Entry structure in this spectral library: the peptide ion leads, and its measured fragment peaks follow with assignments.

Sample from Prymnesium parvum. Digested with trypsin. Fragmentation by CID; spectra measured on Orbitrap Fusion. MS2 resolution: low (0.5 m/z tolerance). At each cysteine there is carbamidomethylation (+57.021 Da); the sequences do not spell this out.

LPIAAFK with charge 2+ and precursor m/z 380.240
129.18/2 | 130.13/1 | 147.15/2 (y1) | 183.17/19 (a2) | 184.16/3 | 185.17/5
199.21/4 | 211.19/25 (b2) | 212.16/2 | 213.17/4 | 227.19/4 | 260.10/1
261.15/1 | 272.17/3 | 275.14/3 (y5²⁺) | 275.69/4 | 294.17/2 (y2) | 323.69/100 (y6²⁺)
324.18/74 (b3) | 324.76/3 | 325.26/2 | 365.22/4 (y3) | 366.24/2 | 371.21/1
371.70/2 | 395.31/1 (b4) | 406.78/2 | 436.23/16 (y4) | 437.00/3 | 437.35/3
445.49/1 | 464.26/13 | 464.79/3 | 489.24/3 | 500.26/2 | 520.83/5
533.32/8 | 534.19/2 | 534.51/2 | 549.35/48 (y5) | 550.30/26 | 613.37/2 (b6)
631.38/1 | 645.93/1 | 646.42/46 (y6) | 647.39/28 | 647.80/3
Estimated confidence: almost certain

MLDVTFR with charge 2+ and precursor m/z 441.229
172.11/11 | 173.12/1 | 175.04/2 | 185.11/2 | 213.27/2 | 217.15/68 (a2)
217.59/2 | 218.18/10 | 219.08/1 | 223.11/2 | 229.12/2 | 244.48/2
245.09/50 (b2) | 245.55/2 | 246.12/6 | 247.02/2 | 249.19/2 | 274.25/2
322.14/4 (y2) | 326.25/5 | 360.14/19 (b3) | 361.35/2 | 370.43/2 | 374.21/2
415.18/2 | 415.68/3 | 417.12/4 | 417.83/2 | 419.40/2 | 423.24/21 (y3)
424.19/7 (y3 iso1) | 425.18/2 | 431.25/5 (a4) | 432.23/10 (parent-H2O²⁺) | 432.63/12 | 433.02/3
435.50/12 | 459.18/8 (b4) | 460.14/3 (b4 iso1) | 483.67/1 | 522.30/15 (y4) | 523.25/4 (y4 iso1)
531.15/1 | 555.38/3 | 555.82/4 | 560.33/3 (b5) | 572.12/1 | 576.81/2
577.35/3 | 633.18/2 | 634.34/1 | 636.90/2 | 637.35/100 (y5) | 637.80/5
638.31/45 | 638.81/3 | 639.37/1 | 672.53/2 | 697.27/2 | 697.61/2
750.46/22 (y6) | 750.90/2 | 751.41/4 | 751.84/4
Estimated confidence: almost certain

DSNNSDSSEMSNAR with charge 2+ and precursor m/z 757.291
221.14/31 | 239.22/13 | 246.00/11 | 282.08/9 | 410.66/10 | 451.20/13
482.68/14 | 495.08/11 | 518.33/11 (b5) | 524.17/31 | 533.73/10 | 546.19/13
578.40/34 (y5) | 583.05/12 | 595.75/11 | 597.31/14 | 628.08/24 | 653.39/18
659.23/16 | 660.83/21 | 661.52/10 | 665.92/11 | 681.29/11 | 683.91/22
688.17/10 | 691.83/12 | 693.30/41 | 696.29/12 | 697.37/17 | 699.09/14
699.68/10 | 707.34/31 (y6) | 715.55/18 | 721.13/12 | 723.11/17 | 725.17/15
726.82/9 | 729.33/9 | 737.72/17 | 739.33/100 | 739.88/36 | 740.30/12
740.94/17 | 741.54/26 | 745.59/15 | 747.76/37 | 748.17/65 (parent-H2O²⁺) | 748.65/31
749.05/17 | 750.08/10 | 794.37/25 (y7) | 794.67/12 | 824.35/10 | 861.30/10
870.70/15 | 881.46/22 (y8) | 936.34/16 (b9) | 964.18/12 | 988.36/12 | 996.40/34 (y9)
1032.08/15 | 1055.54/9 | 1083.45/57 (y10) | 1106.37/10
Estimated confidence: almost certain

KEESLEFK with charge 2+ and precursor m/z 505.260
147.22/3 (y1) | 175.04/4 | 211.99/3 | 231.09/3 | 240.19/7 (b2-H2O) | 241.13/4
246.16/4 | 258.19/4 (b2) | 272.21/9 | 276.16/9 (y2-H2O) | 294.22/63 (y2) | 302.19/3
303.19/4 | 337.18/3 | 346.06/4 | 351.17/3 | 359.21/3 (a3) | 374.17/4
387.17/3 (b3) | 398.70/3 | 405.21/4 (y3-H2O) | 423.26/5 (y3) | 426.46/3 | 432.06/3
434.82/3 | 441.24/8 | 447.45/4 | 462.34/3 | 466.83/4 | 475.78/5
477.88/4 | 487.22/31 | 487.68/8 | 488.15/6 | 489.07/8 | 491.27/4
493.21/14 | 496.07/100 (parent-H2O²⁺) | 496.74/71 | 497.20/4 | 498.99/5 | 499.40/7
564.23/3 | 570.33/4 (b5-NH3) | 584.79/3 | 587.17/4 | 605.87/3 | 623.33/6 (y5)
651.27/5 | 651.77/6 | 660.83/7 | 664.32/6 | 670.80/4 | 698.26/6 (b6-H2O)
699.23/6 | 716.36/46 (b6) | 752.41/22 (y6) | 766.36/4 | 767.32/4 | 805.48/5
823.40/6 | 845.44/3 (b7-H2O) | 863.45/18 (b7) | 881.43/53 (y7)
Estimated confidence: almost certain